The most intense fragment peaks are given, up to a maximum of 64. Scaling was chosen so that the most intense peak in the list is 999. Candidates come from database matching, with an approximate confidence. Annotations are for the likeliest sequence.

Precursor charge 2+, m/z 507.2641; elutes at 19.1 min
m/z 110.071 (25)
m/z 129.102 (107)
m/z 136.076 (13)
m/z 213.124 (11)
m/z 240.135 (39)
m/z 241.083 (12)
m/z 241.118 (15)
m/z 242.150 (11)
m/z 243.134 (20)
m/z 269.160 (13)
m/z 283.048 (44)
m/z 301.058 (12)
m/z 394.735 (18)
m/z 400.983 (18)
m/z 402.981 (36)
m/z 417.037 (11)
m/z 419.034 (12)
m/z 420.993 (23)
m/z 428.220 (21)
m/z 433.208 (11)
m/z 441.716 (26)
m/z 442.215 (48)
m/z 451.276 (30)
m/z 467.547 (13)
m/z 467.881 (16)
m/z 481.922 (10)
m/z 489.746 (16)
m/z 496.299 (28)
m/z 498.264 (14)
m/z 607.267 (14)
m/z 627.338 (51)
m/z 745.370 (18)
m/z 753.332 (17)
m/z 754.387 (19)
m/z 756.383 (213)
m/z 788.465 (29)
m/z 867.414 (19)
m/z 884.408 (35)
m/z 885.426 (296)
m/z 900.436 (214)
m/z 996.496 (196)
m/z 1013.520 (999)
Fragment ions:
- 269.160: y2
- 496.299: y4
- 627.338: y5
- 756.383: y6
- 885.426: y7
- 745.370: b6
- 441.716: b7^2+
- 867.414: y7-H2O
- 240.135: b2-H2O
- 241.118: b2-NH3
- 433.208: b7-NH3^2+
- 498.264: precursor-H2O^2+
- 1013.520: precursor
- 110.071: H immonium
ID: KEEMARHL
Estimated confidence: 99%
Close rivals: none
Modified residues: none | Molecular formula: C42H72N14O13S | Calculated mass: 1012.5124 Da | Precursor mass error: +1.2 ppm | Explained intensity: 63% | Residues whose order the peaks leave open: A5-R6

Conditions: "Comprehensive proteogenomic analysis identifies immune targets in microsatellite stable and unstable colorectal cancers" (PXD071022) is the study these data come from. The sample analysed here came from Homo sapiens. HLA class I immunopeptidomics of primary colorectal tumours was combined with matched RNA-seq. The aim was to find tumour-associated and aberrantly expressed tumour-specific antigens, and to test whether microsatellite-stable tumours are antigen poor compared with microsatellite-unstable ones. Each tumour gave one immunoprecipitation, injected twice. Recorded for this sample: material: primary tumor tissue (large intestine); clinical group: colorectal adenocarcinoma; extract: HLA class I peptides (W6/32 immunoprecipitation). The samples were not digested with a protease. Which instrument? Orbitrap Ascend.